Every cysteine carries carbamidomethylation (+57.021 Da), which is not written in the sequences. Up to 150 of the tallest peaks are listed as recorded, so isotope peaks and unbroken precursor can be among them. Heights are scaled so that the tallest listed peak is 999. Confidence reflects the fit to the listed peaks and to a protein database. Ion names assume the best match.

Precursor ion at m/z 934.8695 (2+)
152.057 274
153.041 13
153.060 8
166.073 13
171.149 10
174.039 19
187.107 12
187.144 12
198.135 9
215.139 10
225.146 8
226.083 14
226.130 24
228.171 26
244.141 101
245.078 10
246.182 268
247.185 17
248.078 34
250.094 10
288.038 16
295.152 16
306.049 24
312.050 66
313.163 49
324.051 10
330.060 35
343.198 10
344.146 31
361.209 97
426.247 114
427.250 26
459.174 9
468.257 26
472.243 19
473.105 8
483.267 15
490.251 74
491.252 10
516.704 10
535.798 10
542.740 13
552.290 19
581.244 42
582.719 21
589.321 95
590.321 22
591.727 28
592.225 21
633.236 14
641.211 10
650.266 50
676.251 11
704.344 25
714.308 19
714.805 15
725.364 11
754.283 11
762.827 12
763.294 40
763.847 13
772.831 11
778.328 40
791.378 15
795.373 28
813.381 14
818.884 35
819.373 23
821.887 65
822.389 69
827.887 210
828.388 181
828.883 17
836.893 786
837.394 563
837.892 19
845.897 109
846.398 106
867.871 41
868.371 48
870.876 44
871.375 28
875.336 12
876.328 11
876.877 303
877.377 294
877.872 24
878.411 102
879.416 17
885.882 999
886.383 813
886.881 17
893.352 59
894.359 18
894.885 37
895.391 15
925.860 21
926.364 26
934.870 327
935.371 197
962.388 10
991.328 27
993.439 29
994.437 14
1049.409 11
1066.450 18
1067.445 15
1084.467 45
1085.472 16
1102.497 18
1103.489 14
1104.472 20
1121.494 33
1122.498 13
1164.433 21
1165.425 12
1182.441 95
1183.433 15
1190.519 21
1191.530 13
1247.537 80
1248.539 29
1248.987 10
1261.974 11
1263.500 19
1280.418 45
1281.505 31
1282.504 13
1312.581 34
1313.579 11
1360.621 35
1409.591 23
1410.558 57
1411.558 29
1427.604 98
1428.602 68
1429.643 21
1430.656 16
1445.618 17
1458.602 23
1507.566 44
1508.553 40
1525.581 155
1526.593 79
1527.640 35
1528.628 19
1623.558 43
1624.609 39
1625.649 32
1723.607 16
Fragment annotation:
y2 +VK 246.18
y3 +D 361.21
y4 +E 490.25
y5 +V 589.32
y6 +D 704.34
y7 +S 791.38
y8 +S 878.41
y9 +D 993.44
y10 +Q 1121.49
y13 +IGS(+79.97) 1458.60
b2 +RS 244.14
b5 +S(+79.97)IG 581.24
b8 +S(+79.97)QD 991.33
b11 +SSD 1280.42
b14 +VED 1623.56
y2-H2O 228.17
y3-H2O 343.20
y4-H2O 472.24
y10-NH3 1104.47
y11-H3PO4 1190.52
y12-H3PO4 1247.54
y13-H3PO4 1360.62
b2-H2O 226.13
b3-H3PO4 313.16
b4-H3PO4 426.25
b5-H3PO4 483.27
b6-H3PO4 650.27
b7-H3PO4 778.33
b8-H3PO4 893.35
b11-H3PO4 1182.44
b11-H3PO4^2 591.73
b12-H3PO4 1281.51
b13-H3PO4 1410.56
b14-H3PO4 1525.58
b14-H3PO4^2 763.29
p-H3PO4^2 885.88
p-H2O^2 925.86
p-NH3^2 926.36
p^2 934.87
internal-ED 245.08
internal-DVE 344.15
internal-DVED 459.17
y2+i 247.19
b4-H3PO4+i 427.25
y4+i 491.25
y5+i 590.32
b11-H3PO4^2+i 592.23
y8+i 879.42
p-H3PO4^2+i 886.38
p-H3PO4^2+2i 886.88
b8-H3PO4+i 894.36
p^2+i 935.37
y9+i 994.44
y10+i 1122.50
b11-H3PO4+i 1183.43
y11-H3PO4+i 1191.53
y12-H3PO4+i 1248.54
b12-H3PO4+i 1282.50
b13-H3PO4+i 1411.56
b14-H3PO4+i 1526.59
Leading candidate: RSS(+79.97)IGS(+79.97)QDSSDVEDVK (prob. 90%); else RS(+79.97)SIGS(+79.97)QDSSDVEDVK (prob. 10%)
Mods: phosphorylation on S3 and phosphorylation on S6; Elemental formula: C67H115N21O37P2; Precursor error: +0.3 ppm; Explained intensity: 51%; Bond coverage: 12 of 15; Observed mass: 1867.724 Da

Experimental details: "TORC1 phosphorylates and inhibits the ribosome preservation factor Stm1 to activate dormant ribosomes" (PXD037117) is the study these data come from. The study covers Saccharomyces cerevisiae and Homo sapiens. Sample conditions: extract: phosphopeptides (Fe(III)-IMAC enrichment). Mass spectrometer used: Orbitrap Fusion Lumos.